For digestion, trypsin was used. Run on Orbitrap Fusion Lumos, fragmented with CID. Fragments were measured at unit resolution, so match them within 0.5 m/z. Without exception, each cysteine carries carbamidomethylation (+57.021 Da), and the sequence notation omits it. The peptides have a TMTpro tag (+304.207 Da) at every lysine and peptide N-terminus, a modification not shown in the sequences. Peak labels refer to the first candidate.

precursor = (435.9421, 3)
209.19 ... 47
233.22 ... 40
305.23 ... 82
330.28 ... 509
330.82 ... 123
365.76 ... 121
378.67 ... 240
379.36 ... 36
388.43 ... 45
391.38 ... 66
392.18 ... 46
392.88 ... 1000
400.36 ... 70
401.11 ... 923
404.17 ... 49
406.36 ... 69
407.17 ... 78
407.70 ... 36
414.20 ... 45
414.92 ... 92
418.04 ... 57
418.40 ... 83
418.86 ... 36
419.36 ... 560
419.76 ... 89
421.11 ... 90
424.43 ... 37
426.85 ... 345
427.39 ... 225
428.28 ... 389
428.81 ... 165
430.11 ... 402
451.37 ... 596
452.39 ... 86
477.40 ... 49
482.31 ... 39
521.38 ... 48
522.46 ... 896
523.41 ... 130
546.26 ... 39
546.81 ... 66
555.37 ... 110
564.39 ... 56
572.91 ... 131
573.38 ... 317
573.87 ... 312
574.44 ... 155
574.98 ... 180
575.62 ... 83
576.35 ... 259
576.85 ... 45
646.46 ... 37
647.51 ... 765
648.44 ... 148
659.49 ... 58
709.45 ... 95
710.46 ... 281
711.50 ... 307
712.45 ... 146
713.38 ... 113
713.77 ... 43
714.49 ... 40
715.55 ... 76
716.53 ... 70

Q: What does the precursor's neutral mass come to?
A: 1304.804 Da [(m/z − 1.00728) × 3].

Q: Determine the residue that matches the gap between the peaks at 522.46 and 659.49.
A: The gap amounts to 137.03; the matching residue is histidine (H) at residue mass 137.06.

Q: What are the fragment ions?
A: 451.37 = y1 +K | 522.46 = y2 +A | 659.49 = y3 +H | 330.28 = y3++ | 365.76 = y4++ +A | 406.36 = b1 +T | 477.40 = b2 +A | 576.35 = b3 +V | 647.51 = b4 +A | 392.88 = b5++ +H | 428.28 = b6++ +A | 430.11 = p-H2O+++ | 452.39 = y1 iso1 | 523.41 = y2 iso1 | 648.44 = b4 iso1

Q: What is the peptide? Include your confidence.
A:
1) TAVAHAK: 98%

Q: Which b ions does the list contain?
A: b1, b2, b3, b4, b5 and b6.

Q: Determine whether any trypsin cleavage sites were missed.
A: No missed sites.

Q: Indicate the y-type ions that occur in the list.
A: y1, y2, y3 and y4.

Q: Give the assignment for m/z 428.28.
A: m/z 428.28 = b6++; the first 6 residues (TAVAHA), charge 2+.